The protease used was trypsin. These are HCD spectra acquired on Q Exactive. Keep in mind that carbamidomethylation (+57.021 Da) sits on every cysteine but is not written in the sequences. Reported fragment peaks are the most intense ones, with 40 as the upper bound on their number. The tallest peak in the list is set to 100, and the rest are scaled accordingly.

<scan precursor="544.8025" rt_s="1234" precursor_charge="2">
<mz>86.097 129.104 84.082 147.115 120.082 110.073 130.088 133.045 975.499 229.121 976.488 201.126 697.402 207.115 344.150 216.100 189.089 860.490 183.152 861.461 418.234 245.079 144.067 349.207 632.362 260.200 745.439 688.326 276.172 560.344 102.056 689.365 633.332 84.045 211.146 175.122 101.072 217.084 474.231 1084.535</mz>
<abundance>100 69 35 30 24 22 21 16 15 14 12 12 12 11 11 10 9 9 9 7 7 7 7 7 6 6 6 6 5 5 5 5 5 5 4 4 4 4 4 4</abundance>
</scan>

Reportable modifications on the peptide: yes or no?
No, none to report.

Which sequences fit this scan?
IDDLEDKLK
Estimated confidence: secure

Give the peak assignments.
84.045 (Imm-E-H2O), 84.082 (Imm-K-NH3), 86.097 (Imm-L/I), 102.056 (Imm-E), 129.104 (y1-H2O), 130.088 (y1-NH3), 147.115 (y1), 201.126 (a2), 229.121 (b2), 260.200 (y2), 344.150 (b3), 632.362 (y5), 860.490 (y7), 975.499 (y8)

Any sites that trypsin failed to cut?
1 in total, after K7.

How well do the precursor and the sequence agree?
Error +13.2 ppm vs. calculated m/z 544.7953.